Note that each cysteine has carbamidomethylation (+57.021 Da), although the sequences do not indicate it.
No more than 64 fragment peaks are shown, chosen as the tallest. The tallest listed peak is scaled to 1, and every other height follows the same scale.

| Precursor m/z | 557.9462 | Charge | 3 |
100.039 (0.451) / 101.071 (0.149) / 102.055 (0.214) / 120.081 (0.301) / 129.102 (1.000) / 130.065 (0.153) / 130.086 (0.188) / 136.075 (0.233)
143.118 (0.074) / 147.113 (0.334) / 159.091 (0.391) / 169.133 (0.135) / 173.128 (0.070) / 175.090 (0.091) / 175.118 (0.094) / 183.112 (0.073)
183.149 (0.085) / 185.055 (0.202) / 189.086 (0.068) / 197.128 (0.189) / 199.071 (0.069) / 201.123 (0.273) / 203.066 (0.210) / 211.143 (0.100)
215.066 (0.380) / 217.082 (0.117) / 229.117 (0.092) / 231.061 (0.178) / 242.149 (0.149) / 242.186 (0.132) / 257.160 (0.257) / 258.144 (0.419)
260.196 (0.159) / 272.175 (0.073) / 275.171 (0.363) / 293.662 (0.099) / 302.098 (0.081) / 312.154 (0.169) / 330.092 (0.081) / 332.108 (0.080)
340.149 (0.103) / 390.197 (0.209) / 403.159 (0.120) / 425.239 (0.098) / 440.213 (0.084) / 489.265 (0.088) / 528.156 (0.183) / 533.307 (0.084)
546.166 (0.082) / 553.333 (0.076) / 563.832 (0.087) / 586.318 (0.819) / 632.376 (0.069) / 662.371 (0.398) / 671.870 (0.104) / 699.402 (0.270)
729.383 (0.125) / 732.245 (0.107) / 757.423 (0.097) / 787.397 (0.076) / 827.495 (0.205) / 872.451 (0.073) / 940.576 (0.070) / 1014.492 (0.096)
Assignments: 147.113 [y_1], 275.171 [y_2], 390.197 [y_3], 489.265 [y_4], 586.318 [y_5], 293.662 [y_5++], 699.402 [y_6], 827.495 [y_7], 940.576 [y_8], 563.832 [y_9++], 671.870 [y_11++], 729.383 [y_12++], 100.039 [b_1], 215.066 [b_2], 330.092 [b_3], 546.166 [b_5], 732.245 [b_6], 129.102 [y_1-H2O], 130.086 [y_1-NH3], 257.160 [y_2-H2O], 258.144 [y_2-NH3], 528.156 [b_5-H2O], 302.098 [a_3], 169.133 [int(PV-CO)], 183.149 [int(LP-CO)], 185.055 [int(DS-H2O)], 189.086 [int(SE-CO)], 197.128 [int(PV)], 199.071 [int(SE-H2O)], 203.066 [int(DS)], 211.143 [int(LP)], 217.082 [int(SE)], 231.061 [int(DD)], 242.186 [int(LK)], 312.154 [int(PVD)], 332.108 [int(DSE)], 403.159 [int(SEW)], 425.239 [int(LPVD)], 440.213 [int(PVDQ)], 101.071 [immonium Q], 102.055 [immonium E], 159.091 [immonium W]
Suggested sequence: (ac)-GDDSEWLKLPVDQK (prob. 99%)
Calculated monoisotopic mass: 1670.8152 Da | Mass error: +1.0 ppm | Intensity explained: 75% | From protein: Cytoskeleton-associated protein 5 (CKAP5, Q14008) | Residues: 2-15

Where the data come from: The sample analysed here came from Homo sapiens. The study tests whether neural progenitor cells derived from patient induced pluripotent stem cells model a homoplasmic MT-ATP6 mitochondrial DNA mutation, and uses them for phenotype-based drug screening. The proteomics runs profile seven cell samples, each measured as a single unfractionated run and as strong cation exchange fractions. Sample conditions: method: strong cation exchange fractionation; extract: strong cation exchange peptide fraction; fraction: SCX fraction 3. The sample was digested using trypsin. Tandem mass spectra were obtained by HCD.